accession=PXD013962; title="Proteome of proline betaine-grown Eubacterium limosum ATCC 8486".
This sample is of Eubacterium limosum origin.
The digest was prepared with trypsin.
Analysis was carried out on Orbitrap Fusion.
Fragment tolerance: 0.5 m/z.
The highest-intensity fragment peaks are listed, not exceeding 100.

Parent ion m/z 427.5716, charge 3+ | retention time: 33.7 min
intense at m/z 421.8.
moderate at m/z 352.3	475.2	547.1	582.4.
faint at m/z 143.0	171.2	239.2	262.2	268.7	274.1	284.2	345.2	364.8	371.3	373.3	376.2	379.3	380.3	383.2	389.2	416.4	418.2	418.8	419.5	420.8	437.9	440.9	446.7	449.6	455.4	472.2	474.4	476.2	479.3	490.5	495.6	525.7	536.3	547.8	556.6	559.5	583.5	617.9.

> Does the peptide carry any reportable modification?
No modification to report.

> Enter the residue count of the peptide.
Residues: 12.

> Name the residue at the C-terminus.
R, that is, arginine.

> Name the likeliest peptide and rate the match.
- VALVGFGTFDVR (firm)

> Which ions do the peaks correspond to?
171.2 -> b2, 274.1 -> y2, 373.3 -> b8 2+, 536.3 -> y4, 547.1 -> y10-H2O 2+

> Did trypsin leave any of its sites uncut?
Zero.

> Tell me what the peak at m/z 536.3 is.
Ion: y4. m/z: 536.3. Corresponds to the last 4 residues (FDVR), charge 1+.